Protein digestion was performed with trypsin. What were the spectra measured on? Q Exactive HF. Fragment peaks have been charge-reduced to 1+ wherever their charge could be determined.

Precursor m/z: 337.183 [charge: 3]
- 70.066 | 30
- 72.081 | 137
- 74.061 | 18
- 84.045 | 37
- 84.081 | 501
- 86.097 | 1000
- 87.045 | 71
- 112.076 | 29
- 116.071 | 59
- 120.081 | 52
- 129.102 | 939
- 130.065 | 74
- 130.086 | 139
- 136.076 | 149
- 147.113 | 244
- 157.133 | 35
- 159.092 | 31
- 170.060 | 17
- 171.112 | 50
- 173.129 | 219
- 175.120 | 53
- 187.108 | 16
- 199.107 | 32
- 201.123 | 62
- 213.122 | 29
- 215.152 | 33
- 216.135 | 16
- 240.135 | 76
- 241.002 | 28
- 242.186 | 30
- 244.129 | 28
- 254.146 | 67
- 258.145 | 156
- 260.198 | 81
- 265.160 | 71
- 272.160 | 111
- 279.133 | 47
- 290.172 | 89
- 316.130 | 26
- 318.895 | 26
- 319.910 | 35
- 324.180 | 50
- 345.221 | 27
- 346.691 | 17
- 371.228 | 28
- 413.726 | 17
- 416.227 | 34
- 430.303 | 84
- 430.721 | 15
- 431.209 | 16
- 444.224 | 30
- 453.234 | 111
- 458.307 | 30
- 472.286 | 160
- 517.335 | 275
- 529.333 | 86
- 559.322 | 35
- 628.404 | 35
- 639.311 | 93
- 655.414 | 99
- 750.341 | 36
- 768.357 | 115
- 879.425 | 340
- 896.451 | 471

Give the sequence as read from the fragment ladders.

The precursor's neutral mass is 1008.527 Da, given m/z 337.183 and charge 3+.

The y ions, taken from the C-terminus, build up from water plus a proton (19.018):
y1 147.113: +128.095 = K
y2 290.172: +143.059 = E(+14.02)
y3 453.234: +163.062 = Y
y4 639.311: +186.077 = W
y5 768.357: +129.046 = E
From the final y ion to the whole peptide (MH+): 241.18 = a gap that may be K + L/I (this step gives no order)

Here is the b series, read from the N-terminus and starting from a proton (1.007):
b2 242.186: +241.179 = a gap that may be K + L/I (this step gives no order)
b3 371.228: +129.042 = E

Sequence with mass gaps: [gap 241.179]EWYE[+14.0157]K.

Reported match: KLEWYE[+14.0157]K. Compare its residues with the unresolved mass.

241.179: KL, 241.179 by calculation
Its calculated mass is 1008.528 Da, and the precursor gives 1008.527.

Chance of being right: 90%
What each peak is: 86.10 = L/I immonium, 129.10 = y1-H2O+, 84.08 = K-NH3 immonium, 147.11 = y1+, 136.08 = Y immonium, 130.09 = y1-NH3+, 768.36 = y5+, 272.16 = y2-H2O+, 453.23 = y3+, 639.31 = y4+, 290.17 = y2+, 84.05 = E-H2O immonium, 750.34 = y5-H2O+, 159.09 = W immonium, 242.19 = b2+, 371.23 = b3+, 74.06 = y1++